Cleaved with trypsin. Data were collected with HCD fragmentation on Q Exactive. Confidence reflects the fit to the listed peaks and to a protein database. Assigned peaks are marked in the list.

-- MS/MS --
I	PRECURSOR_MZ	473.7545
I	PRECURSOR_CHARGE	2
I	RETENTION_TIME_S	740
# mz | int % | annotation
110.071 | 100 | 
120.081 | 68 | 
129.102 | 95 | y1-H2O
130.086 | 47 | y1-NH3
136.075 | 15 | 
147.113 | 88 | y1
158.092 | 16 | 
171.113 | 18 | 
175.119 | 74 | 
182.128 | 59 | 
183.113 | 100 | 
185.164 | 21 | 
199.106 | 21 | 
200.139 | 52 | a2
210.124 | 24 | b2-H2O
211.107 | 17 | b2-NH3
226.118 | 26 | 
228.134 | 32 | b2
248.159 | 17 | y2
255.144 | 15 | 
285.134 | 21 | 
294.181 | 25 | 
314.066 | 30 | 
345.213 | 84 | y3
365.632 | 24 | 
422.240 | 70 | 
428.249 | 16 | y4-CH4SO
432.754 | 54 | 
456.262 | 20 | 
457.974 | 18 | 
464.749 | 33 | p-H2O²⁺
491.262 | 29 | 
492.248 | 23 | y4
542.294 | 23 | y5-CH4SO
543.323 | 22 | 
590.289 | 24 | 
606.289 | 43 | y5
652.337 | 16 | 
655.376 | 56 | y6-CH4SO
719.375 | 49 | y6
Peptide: QVLNM(ox)PTK
Chance of being right: 99%
Modified residues: oxidation on M5; Formula: C40H71N11O13S; Calculated mass: 945.4954 Da; Error: -1.0 ppm; Matched intensity: 44%; Observed mass: 945.494 Da